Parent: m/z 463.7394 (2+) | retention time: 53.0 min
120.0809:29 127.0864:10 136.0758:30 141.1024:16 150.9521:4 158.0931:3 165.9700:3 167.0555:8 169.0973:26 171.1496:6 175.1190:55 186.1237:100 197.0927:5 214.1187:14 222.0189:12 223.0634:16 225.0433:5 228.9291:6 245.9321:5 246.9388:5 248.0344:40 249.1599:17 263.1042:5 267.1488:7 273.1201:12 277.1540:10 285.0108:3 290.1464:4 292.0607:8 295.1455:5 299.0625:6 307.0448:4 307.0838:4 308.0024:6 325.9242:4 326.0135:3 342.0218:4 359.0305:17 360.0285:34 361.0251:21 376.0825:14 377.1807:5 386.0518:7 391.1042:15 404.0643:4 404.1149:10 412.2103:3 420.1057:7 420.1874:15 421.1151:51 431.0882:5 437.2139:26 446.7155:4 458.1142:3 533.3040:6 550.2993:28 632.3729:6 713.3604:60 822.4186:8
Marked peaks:
| m/z | ion |
|---|---|
| 120.0809 | immonium F |
| 136.0758 | immonium Y |
| 158.0931 | y1-NH3 |
| 175.1190 | y1 |
| 186.1237 | a2 |
| 197.0927 | b2-NH3 |
| 214.1187 | b2 |
| 249.1599 | YI-CO internal |
| 263.1042 | FD internal |
| 273.1201 | y2-NH3 |
| 277.1540 | YI internal |
| 290.1464 | y2 |
| 377.1807 | b3 |
| 420.1874 | y3-NH3 |
| 437.2139 | y3 |
| 550.2993 | y4 |
| 713.3604 | y5 |
Best match: NVYIFDR (99%)
Modified residues: none; Chemical formula: C43H63N11O12; Calculated monoisotopic mass: 925.4658 Da; Matched intensity: 49%; Cleavages seen: 5 of 6; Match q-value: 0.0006; Order taken from the database: N1-V2

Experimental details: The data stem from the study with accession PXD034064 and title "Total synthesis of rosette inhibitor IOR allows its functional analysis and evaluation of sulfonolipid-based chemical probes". Protease used: trypsin.